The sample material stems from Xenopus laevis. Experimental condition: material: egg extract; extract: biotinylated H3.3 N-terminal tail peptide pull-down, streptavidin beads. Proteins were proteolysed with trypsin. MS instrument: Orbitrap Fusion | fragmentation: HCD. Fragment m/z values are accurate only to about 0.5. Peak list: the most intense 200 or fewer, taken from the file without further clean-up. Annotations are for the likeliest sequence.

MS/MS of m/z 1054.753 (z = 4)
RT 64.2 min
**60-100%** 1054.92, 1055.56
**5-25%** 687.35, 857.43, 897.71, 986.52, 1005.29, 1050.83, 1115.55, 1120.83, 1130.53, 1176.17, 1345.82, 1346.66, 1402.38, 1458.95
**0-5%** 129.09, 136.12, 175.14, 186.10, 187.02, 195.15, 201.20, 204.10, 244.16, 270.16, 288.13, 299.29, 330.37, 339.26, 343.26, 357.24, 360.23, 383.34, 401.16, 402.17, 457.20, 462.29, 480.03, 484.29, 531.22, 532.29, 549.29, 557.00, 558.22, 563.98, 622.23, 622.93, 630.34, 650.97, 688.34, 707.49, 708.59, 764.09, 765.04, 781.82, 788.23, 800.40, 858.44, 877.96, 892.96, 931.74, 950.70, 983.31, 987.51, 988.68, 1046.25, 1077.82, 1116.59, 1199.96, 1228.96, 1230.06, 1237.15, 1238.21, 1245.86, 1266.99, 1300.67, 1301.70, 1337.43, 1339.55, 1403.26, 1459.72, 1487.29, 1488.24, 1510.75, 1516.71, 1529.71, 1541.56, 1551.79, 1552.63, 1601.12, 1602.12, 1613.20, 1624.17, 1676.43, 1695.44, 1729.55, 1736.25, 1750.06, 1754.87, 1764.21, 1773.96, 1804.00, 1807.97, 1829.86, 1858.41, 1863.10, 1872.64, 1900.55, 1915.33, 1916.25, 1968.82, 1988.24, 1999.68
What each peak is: 136.12 imm(Y), 175.14 y1, 201.20 b2, 401.16 b4-H2O, 402.17 y3, 531.22 y4, 622.23 y11++, 630.34 y5, 650.97 y12++, 687.35 y6, 688.34 y6 M+1, 707.49 y13++, 764.09 y14++, 800.40 y7, 857.43 y8, 858.44 y8 M+1, 892.96 y24+++, 897.71 b24+++, 986.52 y9, 987.51 y9 M+1, 1077.82 b29+++, 1115.55 y10, 1116.59 y10 M+1, 1120.83 b30+++, 1130.53 y30+++, 1176.17 y31+++, 1199.96 y32+++, 1245.86 y22++, 1300.67 y12, 1301.70 y12 M+1, 1339.55 y36+++, 1345.82 b24++, 1402.38 b25++, 1458.95 b26++, 1487.29 b27++, 1510.75 y27++
Suggested sequence: ISSMNSAHCEHVEDEGESRYVLTDIIGKEEGIGVENLR (confidence 98%)
Monoisotopic mass: 4214.9849 Da | Bonds covered: 20 of 37 | Protein match: acetyl-CoA carboxylase (LOC108715603, A0A1L8HZX3) | Location: 1840-1877 | Residues whose order the peaks leave open: I1-S2, S3-S6, C9-H11, V12-D14, E15-G16, E17-D24, N36-L37